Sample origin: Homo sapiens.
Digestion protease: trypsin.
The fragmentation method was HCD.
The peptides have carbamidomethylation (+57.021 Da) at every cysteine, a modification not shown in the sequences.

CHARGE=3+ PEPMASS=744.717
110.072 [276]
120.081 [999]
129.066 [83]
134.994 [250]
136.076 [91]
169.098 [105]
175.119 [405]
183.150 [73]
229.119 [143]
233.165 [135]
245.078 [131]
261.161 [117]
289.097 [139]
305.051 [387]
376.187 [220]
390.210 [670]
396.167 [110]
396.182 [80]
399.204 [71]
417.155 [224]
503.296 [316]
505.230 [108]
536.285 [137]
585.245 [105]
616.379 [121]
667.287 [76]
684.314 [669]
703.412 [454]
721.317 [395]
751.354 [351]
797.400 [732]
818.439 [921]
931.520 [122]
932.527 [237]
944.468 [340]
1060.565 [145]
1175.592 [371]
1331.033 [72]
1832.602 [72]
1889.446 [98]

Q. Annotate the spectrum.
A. 175.119 y1 +R, 390.210 y3 +SQ, 503.296 y4 +L, 616.379 y5 +L, 703.412 y6 +S, 818.439 y7 +D, 931.520 y8 +I, 1060.565 y9 +E, 1175.592 y10 +D, 289.097 b2 +CQ, 417.155 b3 +Q, 585.245 b5 +PA, 684.314 b6 +V, 797.400 b7 +I, 944.468 b8 +F, 667.287 b6-NH3, 169.098 int PA, 229.119 int ID, 233.165 int IF-CO, 245.078 int DE, 261.161 int IF, 376.187 int FID, 505.230 int FIDE, 120.081 imm F

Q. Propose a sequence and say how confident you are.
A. CQQPAVIFIDEIDSLLSQR
Estimated probability: 99%

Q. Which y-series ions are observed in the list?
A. y1, y3, y4, y5, y6, y7, y8, y9 and y10.